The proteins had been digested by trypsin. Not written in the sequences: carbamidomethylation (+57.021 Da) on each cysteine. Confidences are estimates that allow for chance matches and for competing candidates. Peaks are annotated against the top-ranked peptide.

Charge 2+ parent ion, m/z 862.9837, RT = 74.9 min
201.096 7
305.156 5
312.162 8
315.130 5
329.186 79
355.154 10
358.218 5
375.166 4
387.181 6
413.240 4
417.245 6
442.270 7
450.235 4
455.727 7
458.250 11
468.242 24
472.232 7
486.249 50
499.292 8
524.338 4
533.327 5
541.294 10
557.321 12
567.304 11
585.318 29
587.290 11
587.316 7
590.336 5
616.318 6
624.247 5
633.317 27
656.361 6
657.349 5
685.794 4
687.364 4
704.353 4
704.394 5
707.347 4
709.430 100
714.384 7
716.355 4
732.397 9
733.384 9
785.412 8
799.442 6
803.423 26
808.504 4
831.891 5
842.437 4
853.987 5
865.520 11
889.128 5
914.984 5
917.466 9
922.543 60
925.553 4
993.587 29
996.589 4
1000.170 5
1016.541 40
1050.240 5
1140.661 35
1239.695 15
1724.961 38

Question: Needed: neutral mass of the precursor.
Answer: A neutral mass of 1723.953 Da follows from (m/z − 1.00728) × 2.

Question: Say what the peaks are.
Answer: y3-NH3 (312.16), y3 (329.19), b4-H2O (355.15), y4 (442.27), b5-H2O (468.24), b5 (486.25), y5 (499.29), b6-H2O (567.30), b6 (585.32), a7 (704.39), y7 (709.43), b7-H2O (714.38), b7 (732.40), b8-H2O (785.41), b8 (803.42), y8 (808.50), b9-H2O (842.44), precursor-H2O++ (853.99), y9 (865.52), b10 (917.47), y10 (922.54), y11 (993.59), b11 (1016.54), y12 (1140.66), y13 (1239.70), precursor (1724.96)

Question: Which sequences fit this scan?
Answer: VGDTIVFAGGVPLGIPGR (near certain)